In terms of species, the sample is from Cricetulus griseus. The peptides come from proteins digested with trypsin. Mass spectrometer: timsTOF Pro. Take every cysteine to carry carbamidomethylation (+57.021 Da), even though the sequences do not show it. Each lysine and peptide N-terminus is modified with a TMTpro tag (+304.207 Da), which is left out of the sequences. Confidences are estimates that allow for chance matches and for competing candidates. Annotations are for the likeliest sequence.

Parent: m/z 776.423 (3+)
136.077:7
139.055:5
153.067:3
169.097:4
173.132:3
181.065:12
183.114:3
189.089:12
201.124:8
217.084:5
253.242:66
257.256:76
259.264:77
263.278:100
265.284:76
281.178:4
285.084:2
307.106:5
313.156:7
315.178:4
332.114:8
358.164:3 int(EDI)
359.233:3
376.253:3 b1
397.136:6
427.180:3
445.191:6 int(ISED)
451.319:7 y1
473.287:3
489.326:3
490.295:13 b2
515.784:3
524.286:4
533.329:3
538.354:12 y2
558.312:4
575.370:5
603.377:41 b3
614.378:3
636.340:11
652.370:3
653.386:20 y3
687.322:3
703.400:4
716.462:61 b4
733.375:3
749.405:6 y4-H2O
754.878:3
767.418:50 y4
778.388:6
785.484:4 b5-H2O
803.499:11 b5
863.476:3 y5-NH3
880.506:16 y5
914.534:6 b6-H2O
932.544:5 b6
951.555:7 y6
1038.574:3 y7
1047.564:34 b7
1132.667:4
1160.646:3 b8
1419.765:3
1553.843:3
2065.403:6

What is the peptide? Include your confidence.
ANLISEDIESAINDSK - confident, 99%